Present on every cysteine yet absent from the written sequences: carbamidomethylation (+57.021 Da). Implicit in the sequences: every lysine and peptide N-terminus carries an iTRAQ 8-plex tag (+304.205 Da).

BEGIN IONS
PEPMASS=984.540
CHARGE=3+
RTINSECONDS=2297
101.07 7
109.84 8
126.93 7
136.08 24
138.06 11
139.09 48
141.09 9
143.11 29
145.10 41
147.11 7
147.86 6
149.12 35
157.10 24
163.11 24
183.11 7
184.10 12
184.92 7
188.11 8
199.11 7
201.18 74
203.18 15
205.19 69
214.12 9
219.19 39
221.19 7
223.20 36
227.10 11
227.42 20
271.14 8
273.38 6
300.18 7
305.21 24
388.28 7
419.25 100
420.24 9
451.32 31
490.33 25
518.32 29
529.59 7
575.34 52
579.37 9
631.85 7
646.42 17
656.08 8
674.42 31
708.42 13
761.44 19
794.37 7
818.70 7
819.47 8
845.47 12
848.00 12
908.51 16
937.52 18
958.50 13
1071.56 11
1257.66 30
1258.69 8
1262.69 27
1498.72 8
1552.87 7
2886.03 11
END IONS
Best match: NVGVSFYADKPEVTQEQK
Match confidence: near certain
Share of listed intensity explained: 41%; Backbone bonds with an ion: 13 of 17; Species: Capra hircus; Residues whose order the peaks leave open: A8-D9, P11-V13, T14-Q15
Ions assigned: 101.07 [imm. Q]; 136.08 [imm. Y]; 305.21 [cleaved tag]; 419.25 [b1]; 451.32 [y1]; 490.33 [a2]; 518.32 [b2]; 575.34 [b3]; 579.37 [y2]; 631.85 [y8 2+]; 646.42 [a4]; 674.42 [b4]; 708.42 [y3]; 761.44 [b5]; 845.47 [b10 2+]; 848.00 [y9 2+]; 908.51 [b6]; 937.52 [y5]; 1071.56 [b7]; 1258.69 [y17-NH3 2+]; 1262.69 [y8]

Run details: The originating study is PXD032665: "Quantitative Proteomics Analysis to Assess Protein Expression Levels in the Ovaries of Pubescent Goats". Source organism: Capra hircus. The sample: strain: Anhui white goat; material: ovary; itraq mix: prepubertal and pubertal ovaries. Protein digestion was performed with trypsin. MS instrument: Q Exactive HF.